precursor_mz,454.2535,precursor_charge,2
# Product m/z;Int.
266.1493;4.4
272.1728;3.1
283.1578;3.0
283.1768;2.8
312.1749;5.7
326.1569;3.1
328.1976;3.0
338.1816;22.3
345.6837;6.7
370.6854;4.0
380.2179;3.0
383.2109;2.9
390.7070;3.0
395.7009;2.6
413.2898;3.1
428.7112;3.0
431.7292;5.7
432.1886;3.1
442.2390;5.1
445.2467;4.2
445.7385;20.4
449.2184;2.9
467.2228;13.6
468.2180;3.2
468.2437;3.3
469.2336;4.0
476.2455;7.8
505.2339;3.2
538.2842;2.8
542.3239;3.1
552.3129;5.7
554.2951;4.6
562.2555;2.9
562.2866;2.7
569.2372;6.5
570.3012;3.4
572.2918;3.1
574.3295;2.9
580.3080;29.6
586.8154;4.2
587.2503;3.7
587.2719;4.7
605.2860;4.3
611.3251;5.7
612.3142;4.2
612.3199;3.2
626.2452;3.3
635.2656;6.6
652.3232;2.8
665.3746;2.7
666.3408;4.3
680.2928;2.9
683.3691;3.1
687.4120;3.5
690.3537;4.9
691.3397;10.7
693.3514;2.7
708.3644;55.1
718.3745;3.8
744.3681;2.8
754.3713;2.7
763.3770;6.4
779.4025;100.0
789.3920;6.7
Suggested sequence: KAQLEYR
Reliability: confident, 99%
Modifications: none | Calculated mass: 906.4923 Da | Share of listed intensity explained: 58% | Bonds covered: 5 of 6 | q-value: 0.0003
Annotated peaks: 779.4025 [y6], 708.3644 [y5], 580.3080 [y4], 338.1816 [y2], 445.7385 [parent-NH3(2+)], 467.2228 [y3], 691.3397 [y5-NH3], 345.6837 [y5-H2O(2+)], 552.3129 [b5-H2O], 690.3537 [y5-H2O], 445.2467 [parent-H2O(2+)], 328.1976 [b3]

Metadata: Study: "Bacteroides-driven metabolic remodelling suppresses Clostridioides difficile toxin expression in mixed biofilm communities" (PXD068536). Species: Phocaeicola dorei CL02T00C15. Sample details: strain: CL02T00C15; medium: SAB+ broth. Peptides were produced with trypsin as the protease. The mass spectrometer used for acquisition was timsTOF Pro.